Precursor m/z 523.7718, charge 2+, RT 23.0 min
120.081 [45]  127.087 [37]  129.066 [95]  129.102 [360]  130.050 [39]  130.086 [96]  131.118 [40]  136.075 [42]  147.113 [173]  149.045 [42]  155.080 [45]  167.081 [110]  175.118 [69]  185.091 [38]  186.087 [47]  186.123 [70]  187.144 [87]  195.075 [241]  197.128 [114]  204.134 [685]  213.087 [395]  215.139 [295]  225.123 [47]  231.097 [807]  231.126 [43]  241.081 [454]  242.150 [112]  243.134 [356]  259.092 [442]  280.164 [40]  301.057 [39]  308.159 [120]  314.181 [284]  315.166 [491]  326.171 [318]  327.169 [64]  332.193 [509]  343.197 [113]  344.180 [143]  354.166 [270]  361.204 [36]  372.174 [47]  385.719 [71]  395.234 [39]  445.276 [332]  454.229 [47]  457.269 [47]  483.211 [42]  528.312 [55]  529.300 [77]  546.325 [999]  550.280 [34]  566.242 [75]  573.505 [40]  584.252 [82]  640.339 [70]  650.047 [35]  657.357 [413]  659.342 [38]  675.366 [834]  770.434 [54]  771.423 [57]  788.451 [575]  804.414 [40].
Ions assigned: 147.113 = y(1); 204.134 = y(2); 332.193 = y(3); 445.276 = y(4); 546.325 = y(5); 675.366 = y(6); 788.451 = y(7); 259.092 = b(2); 372.174 = b(3); 129.102 = y(1)-H2O; 130.086 = y(1)-NH3; 186.123 = y(2)-H2O; 314.181 = y(3)-H2O; 315.166 = y(3)-NH3; 528.312 = y(5)-H2O; 529.300 = y(5)-NH3; 657.357 = y(6)-H2O; 770.434 = y(7)-H2O; 771.423 = y(7)-NH3; 385.719 = y(7)-H2O++; 241.081 = b(2)-H2O; 354.166 = b(3)-H2O; 483.211 = b(4)-H2O; 584.252 = b(5)-H2O; 231.097 = a(2); 344.180 = a(3); 186.087 = int. QG; 187.144 = int. TL-CO; 197.128 = int. TL-H2O; 215.139 = int. TL; 225.123 = int. EL-H2O; 242.150 = int. LQ; 243.134 = int. EL; 343.197 = int. TLQ; 457.269 = int. LETL
Peptide call: EELETLQGK
Confidence in the match: 99%
Alternative assignments: none
Modifications: none; Formula: C44H75N11O18; Calculated mass: 1045.5292 Da; Mass error: -0.1 ppm; Explained intensity: 81%; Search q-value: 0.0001; Observed mass: 1045.529 Da

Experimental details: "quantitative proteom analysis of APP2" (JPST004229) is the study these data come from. The sample was prepared from Arabidopsis thaliana. The study examines how Rubisco large subunit (RbcL) in Arabidopsis is processed at its N-terminus by chloroplast aminopeptidases (MetAP1C, AMPP2) and the acetyltransferase GNAT7. It asks how disrupting this pathway affects Rubisco assembly, stimulation and stability. This dataset is a quantitative proteome analysis related to AMPP2. The peptides result from digestion with trypsin. Measured on Orbitrap Exploris 480 (HCD).